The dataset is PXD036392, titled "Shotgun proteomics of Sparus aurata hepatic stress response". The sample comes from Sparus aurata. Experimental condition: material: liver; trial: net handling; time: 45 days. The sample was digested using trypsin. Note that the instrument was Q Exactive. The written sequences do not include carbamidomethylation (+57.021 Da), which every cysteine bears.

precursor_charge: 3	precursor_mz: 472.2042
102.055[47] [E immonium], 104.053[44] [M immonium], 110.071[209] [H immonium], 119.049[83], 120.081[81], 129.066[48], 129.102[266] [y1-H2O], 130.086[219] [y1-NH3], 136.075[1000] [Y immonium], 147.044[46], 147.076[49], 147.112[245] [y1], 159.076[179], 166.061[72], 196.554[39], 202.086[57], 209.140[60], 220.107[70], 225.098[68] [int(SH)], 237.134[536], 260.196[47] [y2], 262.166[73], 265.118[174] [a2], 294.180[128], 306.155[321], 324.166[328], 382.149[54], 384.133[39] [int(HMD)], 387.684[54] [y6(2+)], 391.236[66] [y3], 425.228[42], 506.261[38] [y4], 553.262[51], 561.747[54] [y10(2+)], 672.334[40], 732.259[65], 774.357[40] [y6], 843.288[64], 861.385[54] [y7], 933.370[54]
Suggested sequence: YESSSSHMDMLK (prob. 0.99)
Chemical formula: C58H91N15O22S2 | Bond coverage: 7 of 11 | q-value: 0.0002 | From protein: 5-formyltetrahydrofolate cyclo-ligase (MTHFS, A0A671THV6) | Taxon: Sparus aurata | Neutral mass: 1413.591 Da